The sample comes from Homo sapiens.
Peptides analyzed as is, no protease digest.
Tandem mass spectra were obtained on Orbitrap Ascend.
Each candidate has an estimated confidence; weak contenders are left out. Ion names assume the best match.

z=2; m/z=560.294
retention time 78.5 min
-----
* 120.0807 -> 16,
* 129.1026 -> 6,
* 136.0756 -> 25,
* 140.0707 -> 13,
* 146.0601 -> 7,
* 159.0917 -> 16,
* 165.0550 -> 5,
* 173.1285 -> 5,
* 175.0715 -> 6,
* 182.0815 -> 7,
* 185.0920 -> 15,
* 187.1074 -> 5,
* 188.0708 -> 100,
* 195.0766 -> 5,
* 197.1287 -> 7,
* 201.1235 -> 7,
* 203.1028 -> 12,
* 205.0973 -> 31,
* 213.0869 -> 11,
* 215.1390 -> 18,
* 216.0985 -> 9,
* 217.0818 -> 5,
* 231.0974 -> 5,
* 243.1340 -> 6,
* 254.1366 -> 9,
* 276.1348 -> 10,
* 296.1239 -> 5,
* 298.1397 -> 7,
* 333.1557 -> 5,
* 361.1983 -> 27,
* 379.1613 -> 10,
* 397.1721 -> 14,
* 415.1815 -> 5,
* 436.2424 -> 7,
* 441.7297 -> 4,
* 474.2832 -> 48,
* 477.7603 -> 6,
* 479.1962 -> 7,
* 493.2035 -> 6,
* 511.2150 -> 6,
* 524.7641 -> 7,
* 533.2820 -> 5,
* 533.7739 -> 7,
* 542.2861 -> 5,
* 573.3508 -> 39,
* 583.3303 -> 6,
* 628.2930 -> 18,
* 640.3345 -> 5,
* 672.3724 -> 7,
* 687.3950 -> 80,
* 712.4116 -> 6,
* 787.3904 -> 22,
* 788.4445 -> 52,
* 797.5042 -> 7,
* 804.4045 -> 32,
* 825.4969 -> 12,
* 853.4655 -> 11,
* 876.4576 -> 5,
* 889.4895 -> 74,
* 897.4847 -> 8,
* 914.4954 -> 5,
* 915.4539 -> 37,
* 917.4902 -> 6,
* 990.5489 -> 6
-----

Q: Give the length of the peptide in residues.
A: A total of 9 residues.

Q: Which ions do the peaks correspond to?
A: W immonium at 159.0917, a2 at 203.1028, y1 at 205.0973, b2-H2O at 213.0869, int(TN) at 216.0985, b2 at 231.0974, y2 at 361.1983, b4-H2O at 415.1815, y7-H2O^2+ at 436.2424, y3 at 474.2832, y4 at 573.3508, b6-H2O at 628.2930, y5 at 687.3950, y6 at 788.4445, y7 at 889.4895, b8-H2O at 897.4847

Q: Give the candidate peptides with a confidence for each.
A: ETTTNVLRW
Estimated probability: 0.99

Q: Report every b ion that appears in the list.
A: b2.

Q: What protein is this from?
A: Vitamin D 25-hydroxylase (CYP2R1, Q6VVX0), residues 313 to 321.

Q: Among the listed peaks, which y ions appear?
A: y1, y2, y3, y4, y5, y6 and y7.

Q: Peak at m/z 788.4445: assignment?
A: You are looking at y6 at m/z 788.4445, which corresponds to the last 6 residues (TNVLRW), charge 1+.